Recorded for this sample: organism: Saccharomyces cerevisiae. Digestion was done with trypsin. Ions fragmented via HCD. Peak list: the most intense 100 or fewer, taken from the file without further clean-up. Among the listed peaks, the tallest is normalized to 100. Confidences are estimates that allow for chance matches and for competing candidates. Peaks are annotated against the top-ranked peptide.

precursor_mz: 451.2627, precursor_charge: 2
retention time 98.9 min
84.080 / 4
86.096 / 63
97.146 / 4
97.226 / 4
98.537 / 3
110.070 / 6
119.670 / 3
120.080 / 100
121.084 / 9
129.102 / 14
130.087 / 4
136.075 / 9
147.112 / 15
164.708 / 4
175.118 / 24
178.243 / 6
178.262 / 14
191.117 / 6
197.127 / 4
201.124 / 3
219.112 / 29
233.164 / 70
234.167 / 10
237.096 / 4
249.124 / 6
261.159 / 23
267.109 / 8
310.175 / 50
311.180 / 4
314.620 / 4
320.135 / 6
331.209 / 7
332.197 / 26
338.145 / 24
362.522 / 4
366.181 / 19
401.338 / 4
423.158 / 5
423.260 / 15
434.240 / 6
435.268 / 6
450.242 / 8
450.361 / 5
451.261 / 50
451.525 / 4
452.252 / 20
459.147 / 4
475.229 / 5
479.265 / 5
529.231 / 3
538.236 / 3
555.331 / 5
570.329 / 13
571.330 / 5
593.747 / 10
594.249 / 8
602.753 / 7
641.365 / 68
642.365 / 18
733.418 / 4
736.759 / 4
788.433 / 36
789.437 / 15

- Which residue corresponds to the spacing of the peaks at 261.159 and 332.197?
  The observed gap, 71.038, agrees with the residue mass of alanine (A), 71.037.

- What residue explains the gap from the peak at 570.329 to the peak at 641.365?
  The peaks are 71.036 apart, matching alanine (A) with residue mass 71.037.

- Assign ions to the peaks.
  y1 +K at 147.112, y2 +Y at 310.175, y3 +I at 423.260, y4 +F at 570.329, y5 +A at 641.365, y6 +F at 788.433, b2 +LF at 261.159, b3 +A at 332.197, b4 +F at 479.265, y1-H2O at 129.102, y1-NH3 at 130.087, a2 at 233.164, precursor++ at 451.261, internal FA-CO at 191.117, internal FA at 219.112, internal FAF at 366.181, K-NH3 immonium at 84.080, L/I immonium at 86.096, F immonium at 120.080, Y immonium at 136.075, F immonium iso1 at 121.084, a2 iso1 at 234.167, y2 iso1 at 311.180, y4 iso1 at 571.330, y5 iso1 at 642.365, y6 iso1 at 789.437

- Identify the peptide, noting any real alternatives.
  LFAFIYK (prob. 0.99)

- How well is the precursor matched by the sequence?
  Calc. m/z 451.2627, error -0.1 ppm.

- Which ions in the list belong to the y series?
  y1, y2, y3, y4, y5 and y6.